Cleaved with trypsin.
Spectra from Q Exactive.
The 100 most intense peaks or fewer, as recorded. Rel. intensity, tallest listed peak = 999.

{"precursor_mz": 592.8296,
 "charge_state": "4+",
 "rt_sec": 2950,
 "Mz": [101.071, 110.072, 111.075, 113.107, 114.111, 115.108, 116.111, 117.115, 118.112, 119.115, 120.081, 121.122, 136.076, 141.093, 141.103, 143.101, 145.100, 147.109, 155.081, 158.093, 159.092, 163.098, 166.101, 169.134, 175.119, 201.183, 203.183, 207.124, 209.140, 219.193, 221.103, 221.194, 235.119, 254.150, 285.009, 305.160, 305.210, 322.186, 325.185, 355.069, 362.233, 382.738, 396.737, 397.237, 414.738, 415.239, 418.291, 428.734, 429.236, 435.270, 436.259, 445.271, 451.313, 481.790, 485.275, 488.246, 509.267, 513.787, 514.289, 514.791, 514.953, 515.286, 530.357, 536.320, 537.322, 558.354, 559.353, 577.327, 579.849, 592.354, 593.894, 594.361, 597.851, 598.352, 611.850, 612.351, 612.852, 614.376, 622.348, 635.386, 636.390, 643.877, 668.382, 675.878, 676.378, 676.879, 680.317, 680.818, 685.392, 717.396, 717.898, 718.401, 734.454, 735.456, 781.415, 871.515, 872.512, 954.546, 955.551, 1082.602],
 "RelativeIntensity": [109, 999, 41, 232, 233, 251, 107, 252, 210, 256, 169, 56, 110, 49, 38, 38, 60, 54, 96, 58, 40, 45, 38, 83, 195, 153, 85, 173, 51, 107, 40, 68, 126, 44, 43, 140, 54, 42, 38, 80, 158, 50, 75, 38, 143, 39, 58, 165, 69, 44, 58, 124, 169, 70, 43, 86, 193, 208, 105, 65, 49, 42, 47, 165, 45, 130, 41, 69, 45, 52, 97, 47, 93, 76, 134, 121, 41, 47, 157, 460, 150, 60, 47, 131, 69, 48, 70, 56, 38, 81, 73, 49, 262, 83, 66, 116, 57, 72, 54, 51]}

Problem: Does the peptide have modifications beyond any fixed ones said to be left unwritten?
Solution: Yes, the peptide carries an iTRAQ 8-plex tag on the N-terminus, oxidation on M2 and oxidation on M11.

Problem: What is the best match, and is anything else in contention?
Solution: (itraq8)-GM(ox)LPHLGPVQM(ox)HVVTIFR [firm, 99%]

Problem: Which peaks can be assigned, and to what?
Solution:
110.072: Imm-H
635.386: y5
734.454: y6
119.115: tag reporter
117.115: tag reporter
115.108: tag reporter
114.111: tag reporter
113.107: tag reporter
118.112: tag reporter
513.787: b7^2
175.119: y1
509.267: b2
207.124: internal PH-CO
536.320: y4
428.734: b5^2
362.233: b1
622.348: b3
636.390: y5+i
305.160: y2-NH3
611.850: b9^2
675.878: b10^2
558.354: b3-CH4SO
235.119: internal PH
445.271: b2-CH4SO
612.351: b9^2+i
871.515: y7
101.071: Imm-Q
116.111: tag reporter
514.289: b7^2+i
155.081: internal GP
735.456: y6+i
954.546: y8-CH4SO
676.378: b10^2+i
429.236: b5^2+i
514.791: b7^2+2i
158.093: y1-NH3
436.259: y7^2
872.512: y7+i
121.122: tag reporter
955.551: y8-CH4SO+i
305.210: whole tag
1082.602: y9-CH4SO
676.879: b10^2+2i
537.322: y4+i
254.150: internal GPV
435.270: y3
485.275: b6^2
322.186: y2
111.075: Imm-H+i
612.852: b9^2+2i
559.353: b3-CH4SO+i
325.185: internal PVQ

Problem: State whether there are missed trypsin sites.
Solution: The peptide contains none.

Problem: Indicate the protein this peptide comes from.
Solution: RWD domain-containing protein 2B (Rwdd2b, A0A0V1K7Z3), residues 247 to 264; number of other genes with the same peptide: 1.